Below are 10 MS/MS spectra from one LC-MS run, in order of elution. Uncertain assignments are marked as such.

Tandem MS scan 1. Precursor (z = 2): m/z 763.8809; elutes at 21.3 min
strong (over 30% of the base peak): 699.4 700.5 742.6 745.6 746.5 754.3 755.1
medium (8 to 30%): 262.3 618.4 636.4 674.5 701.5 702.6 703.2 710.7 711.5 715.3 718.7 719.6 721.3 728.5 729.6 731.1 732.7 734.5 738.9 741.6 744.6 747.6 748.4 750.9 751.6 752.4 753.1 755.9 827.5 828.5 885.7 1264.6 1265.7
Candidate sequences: none found
Observed mass: 1525.747 Da

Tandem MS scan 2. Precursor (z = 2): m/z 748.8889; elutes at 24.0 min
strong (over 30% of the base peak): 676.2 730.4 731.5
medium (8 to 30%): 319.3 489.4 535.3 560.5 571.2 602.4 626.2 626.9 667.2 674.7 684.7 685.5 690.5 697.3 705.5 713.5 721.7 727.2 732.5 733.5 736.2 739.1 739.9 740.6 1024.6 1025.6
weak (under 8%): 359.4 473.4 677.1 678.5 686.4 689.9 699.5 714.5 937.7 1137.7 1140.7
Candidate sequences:
1. KTQN[+0.9840]DVLHAENVK | likely
2. KTQ[+0.9840]NDVLHAENVK | long shot
Localization is not certain.
Protein match: Radixin (Rdx, P26043)
Location: 544-556
Observed mass: 1495.763 Da
Marked peaks (top candidate):
y4: 489.4
y5: 560.5
y6: 697.3
y9: 1024.6
b4: 473.4
b8: 937.7
b10: 1137.7
b5-NH3: 571.2
b12++ or y12-H2O++: 676.2
y9 isotope: 1025.6

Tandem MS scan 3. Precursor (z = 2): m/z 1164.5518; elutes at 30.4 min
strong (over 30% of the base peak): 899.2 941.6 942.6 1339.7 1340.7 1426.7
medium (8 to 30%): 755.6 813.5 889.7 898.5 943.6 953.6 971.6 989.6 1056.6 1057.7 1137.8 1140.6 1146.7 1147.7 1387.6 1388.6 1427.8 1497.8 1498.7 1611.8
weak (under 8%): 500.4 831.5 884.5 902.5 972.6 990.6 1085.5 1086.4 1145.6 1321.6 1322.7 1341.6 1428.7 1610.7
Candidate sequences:
1. ASSATDGQLASPGEN[+0.9840]GEVRPGQAK | near certain
Precursor error: -4.2 ppm
Backbone bonds with an ion: 10 of 23
Protein match: Protein kinase C epsilon type (Prkce, P16054)
Location: 378-401
Observed mass: 2327.089 Da
Marked peaks:
y5: 500.4
y7: 755.6
y9: 941.6
y10: 1056.6
y13: 1339.7
y14: 1426.7
y15: 1497.8
y16: 1610.7
y18++: 898.5
y22++: 1085.5
b9: 831.5
b10: 902.5
b11: 989.6
b15: 1387.6
y13-H2O: 1321.6
y18-H2O++: 889.7
b9-H2O: 813.5
b11-H2O: 971.6
y9 isotope: 942.6
b11 isotope: 990.6
y10 isotope: 1057.7
y13 isotope: 1340.7
b15 isotope: 1388.6
y14 isotope: 1427.8
y16 isotope: 1611.8

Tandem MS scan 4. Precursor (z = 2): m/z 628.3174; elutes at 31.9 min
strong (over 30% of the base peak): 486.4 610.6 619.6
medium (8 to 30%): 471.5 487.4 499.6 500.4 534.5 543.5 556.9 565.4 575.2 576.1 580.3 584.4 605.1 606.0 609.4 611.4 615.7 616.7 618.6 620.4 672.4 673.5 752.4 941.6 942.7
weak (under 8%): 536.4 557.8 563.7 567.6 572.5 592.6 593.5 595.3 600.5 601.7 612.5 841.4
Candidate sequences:
1. LGSGPD[+57.0215]GEPTIR | likely
Observed mass: 1254.620 Da
Marked peaks:
y4: 486.4
y5: 615.7
y6: 672.4
y8: 941.6
y8++: 471.5
y10++: 543.5
b6: 584.4
b8-H2O: 752.4
parent-H2O++: 619.6
y4 isotope: 487.4

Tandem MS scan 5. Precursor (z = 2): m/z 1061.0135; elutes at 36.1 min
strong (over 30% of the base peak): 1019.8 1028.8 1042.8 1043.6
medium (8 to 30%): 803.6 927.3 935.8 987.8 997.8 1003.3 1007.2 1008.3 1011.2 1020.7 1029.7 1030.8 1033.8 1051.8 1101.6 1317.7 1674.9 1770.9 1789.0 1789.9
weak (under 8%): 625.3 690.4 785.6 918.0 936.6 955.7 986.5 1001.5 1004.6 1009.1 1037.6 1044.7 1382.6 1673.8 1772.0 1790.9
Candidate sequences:
1. LHTTGDLTM[+15.9949]DTDLTAAN[+0.9840]GKK selected as M+1 | likely
Observed mass: 2120.012 Da (M+1 peak)
Marked peaks:
y7: 690.4
y8: 803.6
y10: 1019.8
y18++: 935.8
b6: 625.3
b9: 986.5
b10: 1101.6
b12: 1317.7
b16: 1673.8
b17: 1789.0
b19++: 987.8
y8-H2O: 785.6
y10-H2O: 1001.5
b17-H2O: 1770.9
parent-H2O++: 1051.8
y10 isotope: 1020.7
b16 isotope: 1674.9
b17 isotope: 1789.9

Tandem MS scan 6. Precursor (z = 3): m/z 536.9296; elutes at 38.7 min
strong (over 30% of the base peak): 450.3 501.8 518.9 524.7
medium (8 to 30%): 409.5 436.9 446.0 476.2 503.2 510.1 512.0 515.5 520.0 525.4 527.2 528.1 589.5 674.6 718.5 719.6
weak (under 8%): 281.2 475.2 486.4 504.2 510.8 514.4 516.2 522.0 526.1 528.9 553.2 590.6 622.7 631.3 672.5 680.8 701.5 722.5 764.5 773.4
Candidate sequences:
1. ETDGTEGTVEIETVK selected as M+1 | very likely
Backbone bonds with an ion: 4 of 14
Protein match: Protein phosphatase 1E (Ppm1e, Q80TL0)
Location: 183-197
Observed mass: 1607.767 Da (M+1 peak)
Marked peaks:
y5: 589.5
y6: 718.5
y7++: 409.5
b9++: 446.0
b10++: 510.1
b12++: 631.3
y6-NH3: 701.5
b8-H2O: 773.4
b9-H2O++: 436.9
y4 or a5: 476.2
y5 isotope: 590.6
y6 isotope: 719.6

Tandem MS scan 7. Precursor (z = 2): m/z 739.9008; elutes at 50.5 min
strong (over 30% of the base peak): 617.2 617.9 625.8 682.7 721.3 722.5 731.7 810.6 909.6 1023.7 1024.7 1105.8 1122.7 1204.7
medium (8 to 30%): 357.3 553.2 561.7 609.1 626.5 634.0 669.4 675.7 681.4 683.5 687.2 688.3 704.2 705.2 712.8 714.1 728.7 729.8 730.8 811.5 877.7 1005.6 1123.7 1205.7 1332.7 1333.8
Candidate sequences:
1. DLQVNVEH[+57.0215]LVQK | likely
Observed mass: 1477.787 Da
Marked peaks:
y5: 681.4
y6: 810.6
y7: 909.6
y8: 1023.7
y9: 1122.7
y10++: 625.8
y11++: 682.7
b3: 357.3
b6: 669.4
b10: 1204.7
b11: 1332.7
y8-H2O: 1005.6
y6 isotope: 811.5
y8 isotope: 1024.7
y9 isotope: 1123.7
b10 isotope: 1205.7
b11 isotope: 1333.8

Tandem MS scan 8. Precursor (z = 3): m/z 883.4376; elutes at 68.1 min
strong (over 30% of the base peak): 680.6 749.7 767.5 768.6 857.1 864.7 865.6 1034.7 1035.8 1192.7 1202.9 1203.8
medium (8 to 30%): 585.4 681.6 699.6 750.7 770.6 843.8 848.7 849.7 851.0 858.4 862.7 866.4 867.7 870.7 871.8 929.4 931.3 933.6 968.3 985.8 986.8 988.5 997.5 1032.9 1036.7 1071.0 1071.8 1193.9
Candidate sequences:
1. EITQIQDTNDIN[+0.9840]DITYADLNLPK | toss-up
2. EITQIQDTN[+0.9840]DINDITYADLNLPK | long shot
3. EITQIQ[+0.9840]DTNDINDITYADLNLPK | long shot
Localization is not certain.
Observed mass: 2647.291 Da
Marked peaks (top candidate):
y6: 699.6
y7: 770.6
y8: 933.6
y9: 1034.7
y18++: 1032.9
b5: 585.4
b8: 929.4
b15++: 858.4
b15-H2O++: 849.7

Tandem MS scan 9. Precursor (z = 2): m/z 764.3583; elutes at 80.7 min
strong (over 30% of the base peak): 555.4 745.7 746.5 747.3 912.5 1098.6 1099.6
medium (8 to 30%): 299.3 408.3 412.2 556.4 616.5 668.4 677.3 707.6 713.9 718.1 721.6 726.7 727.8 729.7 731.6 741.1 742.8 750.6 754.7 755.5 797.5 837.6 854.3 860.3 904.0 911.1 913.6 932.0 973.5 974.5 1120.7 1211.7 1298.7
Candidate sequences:
1. NN[+0.9840]SIWDELFFNK | toss-up
2. N[+0.9840]NSIWDELFFNK | toss-up
Localization is not certain.
Protein match: Long-chain-fatty-acid--CoA ligase 6 (Acsl6, Q91WC3)
Location: 408-419
Observed mass: 1526.702 Da
Marked peaks (top candidate):
y3: 408.3
y4: 555.4
y5: 668.4
y6: 797.5
y7: 912.5
y8: 1098.6
y9: 1211.7
y10: 1298.7
y11++: 707.6
b5: 616.5
b7: 860.3
b8: 973.5
b9: 1120.7
b3-H2O: 299.3
b4-H2O: 412.2
parent-H2O++: 755.5
y4 isotope: 556.4
y7 isotope: 913.6
b8 isotope: 974.5
y8 isotope: 1099.6

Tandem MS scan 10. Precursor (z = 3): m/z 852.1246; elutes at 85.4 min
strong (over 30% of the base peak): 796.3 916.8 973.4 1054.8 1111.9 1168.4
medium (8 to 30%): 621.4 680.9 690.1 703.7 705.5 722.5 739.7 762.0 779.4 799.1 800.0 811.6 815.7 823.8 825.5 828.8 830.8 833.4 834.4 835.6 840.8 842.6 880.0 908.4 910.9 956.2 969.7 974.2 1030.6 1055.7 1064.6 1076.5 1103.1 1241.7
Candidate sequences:
1. FALNYLQ[+0.9840]LLVHPNPPSVLFGADK | long shot
2. FALNYLQLLVHPN[+0.9840]PPSVLFGADK | long shot
3. FALN[+0.9840]YLQLLVHPNPPSVLFGADK | long shot
4. FALNYLQLLVHPNPPSVLFGADK selected as M+1 | long shot
Observed mass: 2553.352 Da
Marked peaks (top candidate):
y10: 1030.6
y12: 1241.7
y12++: 621.4
y13++: 690.1
y14++: 739.7
y15++: 796.3
y17++: 916.8
y18++: 973.4
y19++: 1054.8
y21++: 1168.4
b6: 722.5
b14++: 811.6
b20++: 1111.9
b7-H2O: 833.4

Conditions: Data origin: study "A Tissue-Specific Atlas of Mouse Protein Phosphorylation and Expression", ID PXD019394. The sample derives from Mus musculus. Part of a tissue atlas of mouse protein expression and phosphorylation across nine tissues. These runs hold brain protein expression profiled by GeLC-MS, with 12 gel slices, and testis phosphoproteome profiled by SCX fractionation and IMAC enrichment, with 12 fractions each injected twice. Experimental condition: run type: fraction series; material: brain; extract: whole proteome, in-gel tryptic digest; fraction: 6. The sample was digested using trypsin. Which instrument and fragmentation? LTQ Orbitrap and CID. The fragment scans are low resolution (about ±0.5 m/z).